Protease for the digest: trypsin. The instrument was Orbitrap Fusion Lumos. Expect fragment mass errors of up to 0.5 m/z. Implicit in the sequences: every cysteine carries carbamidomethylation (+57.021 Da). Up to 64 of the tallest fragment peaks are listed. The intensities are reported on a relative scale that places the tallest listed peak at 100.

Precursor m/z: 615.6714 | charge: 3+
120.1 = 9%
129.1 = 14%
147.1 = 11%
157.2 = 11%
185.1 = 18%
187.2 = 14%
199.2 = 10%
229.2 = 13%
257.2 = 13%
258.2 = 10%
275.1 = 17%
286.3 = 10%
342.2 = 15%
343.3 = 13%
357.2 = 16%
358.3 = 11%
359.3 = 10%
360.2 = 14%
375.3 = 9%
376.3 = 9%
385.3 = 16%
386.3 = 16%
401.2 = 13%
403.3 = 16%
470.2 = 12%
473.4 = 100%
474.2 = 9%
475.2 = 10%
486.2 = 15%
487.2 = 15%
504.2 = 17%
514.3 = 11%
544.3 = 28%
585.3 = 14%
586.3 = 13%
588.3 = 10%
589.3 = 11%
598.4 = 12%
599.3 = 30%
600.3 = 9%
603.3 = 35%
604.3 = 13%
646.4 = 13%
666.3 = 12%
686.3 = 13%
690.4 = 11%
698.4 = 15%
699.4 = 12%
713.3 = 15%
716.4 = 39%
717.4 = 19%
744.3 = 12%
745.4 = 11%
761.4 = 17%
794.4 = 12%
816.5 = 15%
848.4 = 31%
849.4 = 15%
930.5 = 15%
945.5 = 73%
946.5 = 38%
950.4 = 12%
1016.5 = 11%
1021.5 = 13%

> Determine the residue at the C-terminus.
The residue is lysine (K).

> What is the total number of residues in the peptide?
17 amino acid residues.

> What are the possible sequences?
1. QFVEVIIAPSATEEALK (near certain, 99%)

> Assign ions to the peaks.
m/z 120.1: imm. F
m/z 129.1: y1-18
m/z 147.1: y1
m/z 357.2: b3-18
m/z 375.3: b3
m/z 473.4: y9^2
m/z 486.2: b4-18
m/z 487.2: b4-17
m/z 504.2: b4
m/z 585.3: b5-18
m/z 589.3: y5
m/z 603.3: b5
m/z 604.3: b5 isotope
m/z 690.4: y6
m/z 698.4: b6-18
m/z 716.4: b6
m/z 717.4: b6 isotope
m/z 744.3: y7-17
m/z 761.4: y7
m/z 848.4: y8
m/z 849.4: y8 isotope
m/z 945.5: y9
m/z 946.5: y9 isotope
m/z 1016.5: y10

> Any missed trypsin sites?
No missed cleavages.

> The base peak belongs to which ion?
Ion: y9^2. m/z: 473.4. Corresponds to the last 9 residues (PSATEEALK), charge 2+.

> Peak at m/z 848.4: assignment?
The signal at m/z 848.4 is annotated y8: the last 8 residues (SATEEALK), charge 1+.